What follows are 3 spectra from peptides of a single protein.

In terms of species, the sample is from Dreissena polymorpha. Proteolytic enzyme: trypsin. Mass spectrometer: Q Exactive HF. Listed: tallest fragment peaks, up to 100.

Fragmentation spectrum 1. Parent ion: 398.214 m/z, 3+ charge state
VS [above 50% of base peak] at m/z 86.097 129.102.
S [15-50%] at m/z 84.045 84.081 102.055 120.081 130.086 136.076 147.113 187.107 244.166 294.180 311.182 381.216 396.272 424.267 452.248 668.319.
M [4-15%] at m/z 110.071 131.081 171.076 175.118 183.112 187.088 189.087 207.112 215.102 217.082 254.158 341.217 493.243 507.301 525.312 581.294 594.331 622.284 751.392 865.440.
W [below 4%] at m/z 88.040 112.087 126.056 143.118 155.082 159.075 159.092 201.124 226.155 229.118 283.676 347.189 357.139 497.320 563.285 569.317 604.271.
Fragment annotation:
immonium L/I 86.097
y1-H2O+ 129.102
y1+ 147.113
b3+ 311.182
immonium F 120.081
immonium K-NH3 84.081
a4+ 396.272
b4+ 424.267
y1-NH3+ 130.086
y4+ 452.248
y3+ 381.216
immonium E 102.055
y6+ 668.319
y2+ 294.180
immonium E-H2O 84.045
TS internal 189.087
b2+ 254.158
b5-H2O+ 507.301
SE internal 217.082
y5+ 581.294
b5+ 525.312
y8-NH3+ 865.440
TS-H2O internal 171.076
b6-H2O+ 594.331
AS-CO internal 131.081
PG internal 155.082
a5+ 497.320
AS internal 159.075
y5-H2O+ 563.285
immonium R-NH3 112.087
Candidates: {"RPGLTSEASFK": "99%"}

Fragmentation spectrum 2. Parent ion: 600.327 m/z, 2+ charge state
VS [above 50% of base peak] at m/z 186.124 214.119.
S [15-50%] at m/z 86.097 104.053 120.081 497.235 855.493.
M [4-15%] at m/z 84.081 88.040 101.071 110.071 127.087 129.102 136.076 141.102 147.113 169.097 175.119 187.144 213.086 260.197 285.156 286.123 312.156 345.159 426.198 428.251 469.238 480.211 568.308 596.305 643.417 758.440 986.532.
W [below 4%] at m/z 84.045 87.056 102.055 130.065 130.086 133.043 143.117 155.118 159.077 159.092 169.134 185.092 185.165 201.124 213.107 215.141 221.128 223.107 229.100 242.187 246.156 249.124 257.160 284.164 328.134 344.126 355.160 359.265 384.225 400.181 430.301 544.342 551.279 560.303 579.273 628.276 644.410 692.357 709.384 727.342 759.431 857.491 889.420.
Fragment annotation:
a2+ 186.124
b2+ 214.119
y8+ 855.493
immonium L/I 86.097
immonium M 104.053
PDVNA internal 497.235
y1-H2O+ 129.102
y8++ 428.251
PDVNAV internal 596.305
y9+ 986.532
immonium K-NH3 84.081
PDV internal 312.156
b3+ 345.159
y6+ 643.417
VNA internal 285.156
y1+ 147.113
y7+ 758.440
PDVN internal 426.198
y2+ 260.197
PD internal 213.086
immonium D 88.040
y1-NH3+ 130.086
y5+ 544.342
y3+ 359.265
y4+ 430.301
DVNA internal 400.181
MP internal 229.100
MPD internal 344.126
b3-NH3+ 328.134
a1+ 87.056
PD-CO internal 185.092
VNAV internal 384.225
y2-H2O+ 242.187
Candidates: {"NVMPDVNAVLK": "99%"}

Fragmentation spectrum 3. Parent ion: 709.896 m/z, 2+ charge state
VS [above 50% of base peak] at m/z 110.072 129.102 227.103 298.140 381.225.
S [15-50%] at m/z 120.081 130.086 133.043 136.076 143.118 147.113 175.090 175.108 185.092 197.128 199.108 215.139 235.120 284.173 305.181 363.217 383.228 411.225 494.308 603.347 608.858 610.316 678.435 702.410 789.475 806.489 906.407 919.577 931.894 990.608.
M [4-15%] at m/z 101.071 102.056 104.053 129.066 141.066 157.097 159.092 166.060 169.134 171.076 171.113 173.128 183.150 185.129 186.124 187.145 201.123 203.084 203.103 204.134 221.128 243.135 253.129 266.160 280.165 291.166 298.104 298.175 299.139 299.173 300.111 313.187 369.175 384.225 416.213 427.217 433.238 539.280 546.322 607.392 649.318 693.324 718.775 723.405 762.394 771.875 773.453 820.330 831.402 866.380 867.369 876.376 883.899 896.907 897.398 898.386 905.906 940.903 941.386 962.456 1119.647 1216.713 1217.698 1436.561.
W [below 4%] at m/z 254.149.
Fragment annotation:
y3+ 381.225
APE internal 298.140
y1-H2O+ 129.102
immonium H 110.072
y1-NH3+ 130.086
y1+ 147.113
y9+ 990.608
y11++ 608.858
y4+ 494.308
y7+ 806.489
a2+ 175.090
y8+ 919.577
PEAI internal 411.225
y3-H2O+ 363.217
y6+ 678.435
y2+ 284.173
PEAIQA internal 610.316
immonium Q 101.071
y11+ 1216.713
y5+ 607.392
AIQ internal 313.187
y10+ 1119.647
immonium M 104.053
y2-H2O+ 266.160
b2+ 203.084
immonium E 102.056
AIQA internal 384.225
APEA internal 369.175
PEAIQ internal 539.280
Candidates: {"MAPEAIQAILPHK": "99%"}

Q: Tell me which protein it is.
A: Glucose-6-phosphate isomerase (DPMN_173383, A0A9D4E2K9).

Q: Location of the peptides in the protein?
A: RPGLTSEASFK (6-16), NVMPDVNAVLK (122-132), MAPEAIQAILPHK (459-471).

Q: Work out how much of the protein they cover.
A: 35 out of 559 residues (6%).